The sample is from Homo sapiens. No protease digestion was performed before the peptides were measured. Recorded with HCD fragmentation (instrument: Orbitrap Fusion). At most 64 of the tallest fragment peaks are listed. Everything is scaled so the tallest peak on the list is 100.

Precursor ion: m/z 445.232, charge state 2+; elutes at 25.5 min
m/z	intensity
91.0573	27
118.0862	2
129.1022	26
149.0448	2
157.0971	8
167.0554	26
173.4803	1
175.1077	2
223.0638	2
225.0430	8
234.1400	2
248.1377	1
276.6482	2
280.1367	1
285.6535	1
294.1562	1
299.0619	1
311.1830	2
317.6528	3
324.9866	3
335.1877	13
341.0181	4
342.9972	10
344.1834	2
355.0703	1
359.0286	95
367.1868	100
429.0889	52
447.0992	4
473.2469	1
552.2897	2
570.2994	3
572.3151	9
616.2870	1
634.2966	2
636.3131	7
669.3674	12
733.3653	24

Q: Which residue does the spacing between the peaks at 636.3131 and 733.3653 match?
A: Between the peaks lies a gap of 97.0522, matching proline (P), for which the residue mass is 97.0528.

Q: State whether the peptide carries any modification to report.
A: Reportable modification: yes; oxidation on M7.

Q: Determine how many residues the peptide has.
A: 9 residues long.

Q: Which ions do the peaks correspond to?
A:
118.0862  y1+ +V
175.1077  y2+ +G
636.3131  y6+
733.3653  y7+ +P
367.1868  y7++
157.0971  b2+ +GV
234.1400  b5++ +PGR
572.3151  y6-CH4SO+
669.3674  y7-CH4SO+
335.1877  y7-CH4SO++
129.1022  a2+
311.1830  internal PGR
616.2870  internal PGRTM(ox)G

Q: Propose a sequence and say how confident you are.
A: GVPGRTM(ox)GV (prob. 98%)